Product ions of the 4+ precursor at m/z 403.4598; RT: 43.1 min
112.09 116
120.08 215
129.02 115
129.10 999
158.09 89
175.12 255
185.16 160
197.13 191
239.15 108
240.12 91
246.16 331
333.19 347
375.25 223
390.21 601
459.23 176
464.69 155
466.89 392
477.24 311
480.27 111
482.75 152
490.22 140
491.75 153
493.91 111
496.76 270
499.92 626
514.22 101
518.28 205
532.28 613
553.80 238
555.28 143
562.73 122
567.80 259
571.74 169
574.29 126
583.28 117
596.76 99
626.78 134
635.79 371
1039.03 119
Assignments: 175.12: y1 +R; 246.16: y2 +A; 333.19: y3 +S; 390.21: y4 +G; 477.24: y5 +S; 464.69: y10^2+; 514.22: y11^2+ +V; 571.74: y12^2+ +D; 635.79: y13^2+ +K; 466.89: y14^3+ +K; 499.92: y15^3+ +V; 496.76: b9^2+; 532.28: b10^2+ +A; 567.80: b11^2+ +A; 158.09: y1-17; 459.23: y5-18; 626.78: y13-18^2+; 185.16: a2; 112.09: immonium R-17
Proposed sequence: IVKKDVEAAAASGSAR with a calcium ion in place of two protons (+37.947 Da); the site is not settled
Chance of being right: 90%

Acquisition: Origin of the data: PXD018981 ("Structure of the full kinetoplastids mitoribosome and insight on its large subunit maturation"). The study's record names Leishmania tarentolae and Trypanosoma cruzi cruzi. Digestion of the proteins employed trypsin. Acquired on Q Exactive.